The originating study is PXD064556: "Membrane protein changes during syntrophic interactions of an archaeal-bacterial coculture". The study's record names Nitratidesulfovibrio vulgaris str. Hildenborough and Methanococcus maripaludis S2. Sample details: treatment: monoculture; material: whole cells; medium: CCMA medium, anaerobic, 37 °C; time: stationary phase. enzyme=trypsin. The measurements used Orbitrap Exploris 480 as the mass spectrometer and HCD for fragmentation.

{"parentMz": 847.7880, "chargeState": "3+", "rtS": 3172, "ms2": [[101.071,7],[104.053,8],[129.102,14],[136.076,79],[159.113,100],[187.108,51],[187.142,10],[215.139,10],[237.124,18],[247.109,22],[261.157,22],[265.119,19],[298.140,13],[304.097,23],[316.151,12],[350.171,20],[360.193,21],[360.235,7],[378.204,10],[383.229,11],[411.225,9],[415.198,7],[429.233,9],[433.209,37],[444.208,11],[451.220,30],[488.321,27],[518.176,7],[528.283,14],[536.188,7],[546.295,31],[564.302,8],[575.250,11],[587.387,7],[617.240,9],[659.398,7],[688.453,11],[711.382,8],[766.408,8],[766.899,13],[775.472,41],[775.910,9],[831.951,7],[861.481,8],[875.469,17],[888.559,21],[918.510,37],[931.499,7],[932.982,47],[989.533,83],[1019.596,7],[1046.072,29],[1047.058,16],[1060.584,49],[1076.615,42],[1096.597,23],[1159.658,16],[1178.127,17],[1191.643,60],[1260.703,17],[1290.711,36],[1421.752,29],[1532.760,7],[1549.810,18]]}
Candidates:
1. SVYTLIDSIQMVDGMISTVKVNK (very strong)
PTMs: none
Molecular formula: C111H189N27O36S2
Theoretical neutral mass: 2540.3230 Da
Mass error: +7.5 ppm
Bonds covered: 18 of 22
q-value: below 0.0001
Protein's organism: Methanococcus maripaludis
Neutral mass: 2540.342 Da
Marked peaks: 101.071 [imm(Q)], 104.053 [imm(M)], 129.102 [y1-18], 136.076 [imm(Y)], 159.113 [a2], 187.108 [b2], 215.139 [int(TL)], 237.124 [int(YT-28)], 247.109 [int(YT-18)], 261.157 [y2], 265.119 [int(YT)], 298.140 [int(IDS-18)], 316.151 [int(IDS)], 350.171 [b3], 360.193 [int(YTL-18)], 378.204 [int(YTL)], 429.233 [int(LIDS)], 433.209 [b4-18], 444.208 [int(DSIQ)], 451.220 [b4], 488.321 [y4], 546.295 [b5-18], 564.302 [b5], 587.387 [y5], 711.382 [y13^2], 766.408 [y14-18^2], 766.899 [y14-17^2], 775.472 [y7], 831.951 [y15^2], 875.469 [y16^2], 888.559 [y8], 932.982 [y17^2], 989.533 [y18^2], 1019.596 [y9], 1046.072 [y19^2], 1076.615 [y10], 1096.597 [y20^2], 1178.127 [y21^2], 1191.643 [y11], 1290.711 [y12], 1421.752 [y13], 1549.810 [y14]
Probably co-isolated: DMGMTVAAGMAIQVTAK, charge 2, m/z 847.92; its peaks: 304.097 [b3], 536.188 [b5], 918.510 [y9], 1060.584 [y11], 1159.658 [y12], 1260.703 [y13]